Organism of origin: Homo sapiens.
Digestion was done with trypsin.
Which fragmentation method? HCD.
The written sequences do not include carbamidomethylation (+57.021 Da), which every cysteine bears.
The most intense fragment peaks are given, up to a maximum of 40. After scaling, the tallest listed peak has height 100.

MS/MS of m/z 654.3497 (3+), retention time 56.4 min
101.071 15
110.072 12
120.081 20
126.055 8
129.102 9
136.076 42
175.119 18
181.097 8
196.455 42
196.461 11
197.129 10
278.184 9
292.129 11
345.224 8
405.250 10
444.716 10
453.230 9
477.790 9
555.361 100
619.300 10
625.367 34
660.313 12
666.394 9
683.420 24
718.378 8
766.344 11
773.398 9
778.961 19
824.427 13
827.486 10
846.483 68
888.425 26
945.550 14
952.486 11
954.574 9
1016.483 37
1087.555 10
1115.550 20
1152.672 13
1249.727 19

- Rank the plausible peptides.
  GALRDM[Oxidation]LDQVYQPLAVR (99%)

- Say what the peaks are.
  555.361 y5
846.483 y7
136.076 immonium Y
1016.483 b9
888.425 b8
683.420 y6
1115.550 b10
175.119 y1
101.071 a2
945.550 y8
824.427 b8-CH4SO
660.313 b6
292.129 int YQ
952.486 b9-CH4SO
444.716 b8++
1087.555 a10
773.398 b7
278.184 y5++
666.394 y6-NH3
345.224 y3